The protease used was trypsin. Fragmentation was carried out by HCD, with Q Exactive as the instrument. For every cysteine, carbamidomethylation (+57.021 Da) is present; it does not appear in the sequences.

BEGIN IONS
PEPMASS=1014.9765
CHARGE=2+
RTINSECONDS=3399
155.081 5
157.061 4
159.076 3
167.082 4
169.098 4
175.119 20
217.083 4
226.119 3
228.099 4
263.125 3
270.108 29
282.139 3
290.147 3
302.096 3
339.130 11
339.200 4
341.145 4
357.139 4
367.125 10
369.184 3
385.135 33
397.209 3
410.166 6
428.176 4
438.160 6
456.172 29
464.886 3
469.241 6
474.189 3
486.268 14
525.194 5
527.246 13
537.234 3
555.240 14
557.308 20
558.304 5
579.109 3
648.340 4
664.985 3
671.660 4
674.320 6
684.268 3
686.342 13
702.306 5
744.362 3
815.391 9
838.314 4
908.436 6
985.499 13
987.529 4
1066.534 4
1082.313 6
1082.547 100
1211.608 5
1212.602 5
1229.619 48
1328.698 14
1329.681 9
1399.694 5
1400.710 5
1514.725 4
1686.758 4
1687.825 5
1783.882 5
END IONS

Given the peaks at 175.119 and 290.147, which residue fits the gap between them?
The match is aspartate (D): gap 115.028, residue mass 115.027.

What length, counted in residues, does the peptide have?
It contains 20 residues.

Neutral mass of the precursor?
It comes to 2027.938 Da, via (m/z − 1.00728) × 2.

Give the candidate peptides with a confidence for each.
SSAPGDDAVFPGIEEAPVDR (0.99)

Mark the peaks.
155.081: int(PG)
157.061: b2-H2O
159.076: int(SA)
169.098: int(AP)
175.119: y1
226.119: int(APG)
228.099: b3-H2O
270.108: int(PGD)
290.147: y2
341.145: int(APGD)
385.135: int(PGDD)
397.209: int(PGIE)
456.172: int(PGDDA)
469.241: y4-NH3
486.268: y4
555.240: int(PGDDAV)
557.308: y5
686.342: y6
815.391: y7
985.499: y9
1082.547: y10
1211.608: y11-H2O
1212.602: y11-NH3
1229.619: y11
1328.698: y12
1514.725: y14
1783.882: y17

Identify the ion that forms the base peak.
m/z 1082.547 is assigned as y10, that is, the last 10 residues (PGIEEAPVDR), charge 1+.

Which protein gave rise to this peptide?
Orotidine 5'-phosphate decarboxylase (MMYC01_201197, A0A175VS03), residues 229 to 248.